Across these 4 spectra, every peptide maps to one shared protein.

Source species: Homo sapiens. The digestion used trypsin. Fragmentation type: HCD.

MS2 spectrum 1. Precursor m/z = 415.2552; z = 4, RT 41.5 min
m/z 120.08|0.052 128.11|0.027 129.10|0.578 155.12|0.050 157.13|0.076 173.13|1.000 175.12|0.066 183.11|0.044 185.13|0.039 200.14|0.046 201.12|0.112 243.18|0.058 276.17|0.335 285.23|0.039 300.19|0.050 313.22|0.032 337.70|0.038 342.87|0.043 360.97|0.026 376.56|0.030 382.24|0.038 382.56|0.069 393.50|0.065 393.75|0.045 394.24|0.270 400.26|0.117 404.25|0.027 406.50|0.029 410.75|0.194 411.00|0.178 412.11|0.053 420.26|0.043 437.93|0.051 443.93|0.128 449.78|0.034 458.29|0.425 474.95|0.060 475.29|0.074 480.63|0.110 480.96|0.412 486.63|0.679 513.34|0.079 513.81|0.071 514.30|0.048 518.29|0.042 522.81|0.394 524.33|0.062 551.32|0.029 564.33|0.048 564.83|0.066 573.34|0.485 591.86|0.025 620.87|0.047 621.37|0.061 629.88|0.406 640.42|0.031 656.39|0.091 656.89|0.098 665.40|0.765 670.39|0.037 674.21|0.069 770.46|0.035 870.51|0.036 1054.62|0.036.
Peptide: SLKALTEKLRLETR (0.99)
Assigned peaks: internal AL-CO 157.13, a2 173.13, y1 175.12, b2-H2O 183.11, internal AL 185.13, internal KA 200.14, b2 201.12, y2 276.17, internal LKA 313.22, y5^2+ 337.70, b4-H2O 382.24, y9^3+ 382.56, y13^4+ 393.50, y13^4+ isotope 393.75, y6^2+ 394.24, b4 400.26, precursor-H2O^4+ 410.75, precursor-NH3^4+ 411.00, y10^3+ 420.26, y11^3+ 443.93, y7-NH3^2+ 449.78, y7^2+ 458.29, y12^3+ 486.63, b5 513.34, y8-H2O^2+ 513.81, y8-NH3^2+ 514.30, y4 518.29, y8^2+ 522.81, y13^3+ 524.33, y9-H2O^2+ 564.33, y9-H2O^2+ isotope 564.83, y9^2+ 573.34, y10-H2O^2+ 620.87, y10-NH3^2+ 621.37, y10^2+ 629.88, y11-NH3^2+ 656.89, y11^2+ 665.40, y6-NH3 770.46

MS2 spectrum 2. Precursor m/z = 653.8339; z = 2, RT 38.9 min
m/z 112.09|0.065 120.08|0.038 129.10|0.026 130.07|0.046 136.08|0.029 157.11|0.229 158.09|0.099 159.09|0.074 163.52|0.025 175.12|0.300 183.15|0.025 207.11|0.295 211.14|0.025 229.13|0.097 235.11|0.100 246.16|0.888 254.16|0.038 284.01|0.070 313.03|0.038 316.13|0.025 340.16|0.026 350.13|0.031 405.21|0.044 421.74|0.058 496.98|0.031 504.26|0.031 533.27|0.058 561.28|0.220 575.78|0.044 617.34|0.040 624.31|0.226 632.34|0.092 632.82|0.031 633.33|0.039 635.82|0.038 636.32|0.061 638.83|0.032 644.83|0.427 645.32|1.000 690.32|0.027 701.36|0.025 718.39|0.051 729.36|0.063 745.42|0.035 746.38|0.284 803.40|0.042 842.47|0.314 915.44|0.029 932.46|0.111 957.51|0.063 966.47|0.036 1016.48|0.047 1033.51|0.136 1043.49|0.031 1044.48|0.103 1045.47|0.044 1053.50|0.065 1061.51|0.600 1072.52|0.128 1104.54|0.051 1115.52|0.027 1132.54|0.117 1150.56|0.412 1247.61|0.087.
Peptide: RPSYLEWQ[+0.9840]AR (0.99)
Assigned peaks: immonium R-NH3 112.09, immonium Y 136.08, y1-H2O 157.11, y1-NH3 158.09, immonium W 159.09, y1 175.12, y2-NH3 229.13, y2 246.16, b2 254.16, internal EW 316.13, b4 504.26, y4 561.28, y9^2+ 575.78, b5 617.34, precursor-H2O^2+ 644.83, precursor-NH3^2+ 645.32, y5 690.32, a6 718.39, b6-NH3 729.36, b6 746.38, y6 803.40, b7-NH3 915.44, b7 932.46, y7 966.47, a8 1033.51, b8-H2O 1043.49, b8-NH3 1044.48, y8 1053.50, b8 1061.51, a9 1104.54, b9-NH3 1115.52, b9 1132.54, y9 1150.56

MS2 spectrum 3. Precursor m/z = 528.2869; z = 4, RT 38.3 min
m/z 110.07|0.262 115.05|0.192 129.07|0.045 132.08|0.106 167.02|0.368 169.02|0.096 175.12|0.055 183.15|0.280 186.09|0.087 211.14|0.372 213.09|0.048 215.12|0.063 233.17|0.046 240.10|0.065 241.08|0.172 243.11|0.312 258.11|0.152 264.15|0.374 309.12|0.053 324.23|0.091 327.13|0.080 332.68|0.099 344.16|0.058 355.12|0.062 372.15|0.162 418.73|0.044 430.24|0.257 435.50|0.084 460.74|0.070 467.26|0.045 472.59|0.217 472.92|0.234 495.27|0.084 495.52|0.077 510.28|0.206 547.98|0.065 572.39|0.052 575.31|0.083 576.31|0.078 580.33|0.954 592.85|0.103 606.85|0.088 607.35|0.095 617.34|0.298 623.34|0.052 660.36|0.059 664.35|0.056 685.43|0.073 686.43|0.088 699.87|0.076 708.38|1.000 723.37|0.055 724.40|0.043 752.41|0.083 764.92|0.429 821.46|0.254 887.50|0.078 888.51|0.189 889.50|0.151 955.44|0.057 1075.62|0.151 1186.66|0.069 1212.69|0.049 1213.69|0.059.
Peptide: GGQEPLLPLREAGQHPPSAR (0.99)
Assigned peaks: immonium H 110.07, b2 115.05, internal AG 129.07, y1 175.12, internal PL-CO 183.15, internal GQ 186.09, internal PL 211.14, a3 215.12, internal QE-H2O 240.10, b3 243.11, internal QE 258.11, y5^2+ 264.15, internal PLL 324.23, y6^2+ 332.68, a4 344.16, b4-NH3 355.12, b4 372.15, y4 430.24, y9^2+ 460.74, y13^3+ 472.59, y13^3+ isotope 472.92, y14^3+ 510.28, y15^3+ 547.98, y16^3+ 580.33, y17^3+ 623.34, y6 664.35, y13-NH3^2+ 699.87, y13^2+ 708.38, y14^2+ 764.92, y15^2+ 821.46, b9-H2O 887.50

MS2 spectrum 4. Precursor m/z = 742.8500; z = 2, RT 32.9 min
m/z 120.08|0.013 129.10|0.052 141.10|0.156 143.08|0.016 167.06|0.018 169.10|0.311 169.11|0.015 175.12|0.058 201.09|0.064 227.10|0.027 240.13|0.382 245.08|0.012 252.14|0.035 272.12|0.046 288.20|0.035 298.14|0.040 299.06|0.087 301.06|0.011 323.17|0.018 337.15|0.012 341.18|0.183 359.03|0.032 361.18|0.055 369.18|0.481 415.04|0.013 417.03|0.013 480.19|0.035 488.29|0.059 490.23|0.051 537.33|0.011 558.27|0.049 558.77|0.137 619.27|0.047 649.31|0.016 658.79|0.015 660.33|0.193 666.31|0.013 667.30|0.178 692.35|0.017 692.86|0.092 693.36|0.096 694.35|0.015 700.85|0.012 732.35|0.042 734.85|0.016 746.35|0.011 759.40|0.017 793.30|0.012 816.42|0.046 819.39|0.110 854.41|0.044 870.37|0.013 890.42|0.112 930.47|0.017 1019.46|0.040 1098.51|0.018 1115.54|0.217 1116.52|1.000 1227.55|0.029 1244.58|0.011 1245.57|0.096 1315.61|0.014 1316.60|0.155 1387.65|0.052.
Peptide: PAAEPQ[+0.9840]ASLEEGER (0.99)
Assigned peaks: a2 141.10, internal AA 143.08, b2 169.10, y1 175.12, internal AE 201.09, internal EP 227.10, b3 240.13, internal AAE 272.12, internal AEP 298.14, a4 341.18, y3 361.18, b4 369.18, y4 490.23, y10^2+ 558.77, y5 619.27, b7 666.31, y6 732.35, y7 819.39, y8 890.42, y9 1019.46, y10-H2O 1098.51, y10 1116.52, y11-H2O 1227.55, y11 1245.57, y12 1316.60, y13 1387.65

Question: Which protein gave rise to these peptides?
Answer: Protein FAM167A (FAM167A, Q96KS9).

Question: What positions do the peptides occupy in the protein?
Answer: SLKALTEKLRLETR (29-42), RPSYLEWQAR (43-52), PAAEPQASLEEGER (63-76), GGQEPLLPLREAGQHPPSAR (77-96).

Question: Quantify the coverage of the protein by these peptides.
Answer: The sequence coverage is 58 of 214 residues, equal to 27%.